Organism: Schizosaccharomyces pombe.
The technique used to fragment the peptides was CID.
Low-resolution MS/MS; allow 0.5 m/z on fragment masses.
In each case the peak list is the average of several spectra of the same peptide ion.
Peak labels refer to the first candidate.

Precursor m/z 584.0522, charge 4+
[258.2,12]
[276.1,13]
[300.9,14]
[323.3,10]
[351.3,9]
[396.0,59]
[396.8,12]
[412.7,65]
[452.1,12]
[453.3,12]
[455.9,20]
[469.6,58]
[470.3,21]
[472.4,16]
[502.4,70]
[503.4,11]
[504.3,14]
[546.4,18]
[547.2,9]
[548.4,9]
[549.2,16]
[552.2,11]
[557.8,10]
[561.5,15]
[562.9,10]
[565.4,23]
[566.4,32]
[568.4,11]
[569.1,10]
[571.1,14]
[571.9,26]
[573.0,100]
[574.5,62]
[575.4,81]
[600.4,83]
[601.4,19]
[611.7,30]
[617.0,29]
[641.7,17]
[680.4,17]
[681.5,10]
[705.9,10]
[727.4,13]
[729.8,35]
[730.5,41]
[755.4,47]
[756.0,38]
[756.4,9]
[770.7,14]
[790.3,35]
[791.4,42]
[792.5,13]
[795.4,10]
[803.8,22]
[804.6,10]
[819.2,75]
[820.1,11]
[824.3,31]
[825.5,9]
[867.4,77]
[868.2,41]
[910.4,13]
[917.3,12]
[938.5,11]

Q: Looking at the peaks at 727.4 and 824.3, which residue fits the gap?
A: The gap equals 96.9 and corresponds to proline (P), which has a residue mass of 97.1.

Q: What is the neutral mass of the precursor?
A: A neutral mass of 2332.180 Da follows from (m/z − 1.00728) × 4.

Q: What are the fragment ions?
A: y(2) at 276.1; y(4) at 502.4; y(6) at 727.4; y(7) at 824.3; y(11)^2 at 641.7; y(12)^2 at 705.9; y(13)^2 at 770.7; y(14)^2 at 819.2; y(15)^2 at 867.4; b(2) at 258.2; b(4) at 472.4; b(5) at 600.4; b(5)^2 at 300.9; b(13)^2 at 755.4; b(16)^3 at 611.7; b(6)-NH3 at 680.4; y(4) 13C at 503.4; b(5) 13C at 601.4; b(6)-NH3 13C at 681.5

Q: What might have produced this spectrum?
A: KETIQPPEEVKTEPPQPEEK
ID confidence: high
Other possibilities: -

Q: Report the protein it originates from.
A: Cytochrome b-c1 complex subunit 6 (qcr6, O42932), residues 92 to 111.

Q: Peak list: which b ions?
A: b2, b4, b5, b13 and b16.